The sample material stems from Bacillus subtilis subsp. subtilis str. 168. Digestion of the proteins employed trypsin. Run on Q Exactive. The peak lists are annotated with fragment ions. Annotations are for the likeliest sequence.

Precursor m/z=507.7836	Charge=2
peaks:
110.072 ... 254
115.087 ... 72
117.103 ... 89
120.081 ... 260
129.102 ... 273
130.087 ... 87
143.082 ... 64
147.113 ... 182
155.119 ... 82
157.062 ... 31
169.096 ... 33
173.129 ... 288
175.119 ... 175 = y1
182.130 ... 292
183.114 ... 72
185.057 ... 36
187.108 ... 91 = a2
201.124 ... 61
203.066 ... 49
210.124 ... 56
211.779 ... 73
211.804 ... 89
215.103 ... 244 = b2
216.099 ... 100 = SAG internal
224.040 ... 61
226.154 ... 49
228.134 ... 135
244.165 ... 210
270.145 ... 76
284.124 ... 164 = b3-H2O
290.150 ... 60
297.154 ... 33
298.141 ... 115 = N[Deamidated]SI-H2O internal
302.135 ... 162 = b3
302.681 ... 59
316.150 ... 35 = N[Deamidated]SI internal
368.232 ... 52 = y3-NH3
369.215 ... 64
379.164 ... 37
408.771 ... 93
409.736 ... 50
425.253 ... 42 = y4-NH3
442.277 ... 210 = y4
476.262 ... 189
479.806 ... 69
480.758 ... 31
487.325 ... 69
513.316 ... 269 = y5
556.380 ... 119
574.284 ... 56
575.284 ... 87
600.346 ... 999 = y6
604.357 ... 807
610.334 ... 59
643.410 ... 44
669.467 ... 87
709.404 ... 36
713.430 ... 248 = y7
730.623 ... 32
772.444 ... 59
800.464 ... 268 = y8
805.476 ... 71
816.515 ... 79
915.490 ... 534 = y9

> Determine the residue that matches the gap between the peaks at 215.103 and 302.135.
Gap of 87.032 observed, consistent with residue mass 87.032 for serine (S).

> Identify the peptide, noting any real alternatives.
VN[Deamidated]SISAGPIR
Assignment confidence: confident, 99%

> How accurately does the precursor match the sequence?
By calculation the m/z is 507.7826, which means an error of +2.1 ppm.

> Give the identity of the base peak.
mz=600.346; ion=y6; description=the last 6 residues (SAGPIR), charge 1+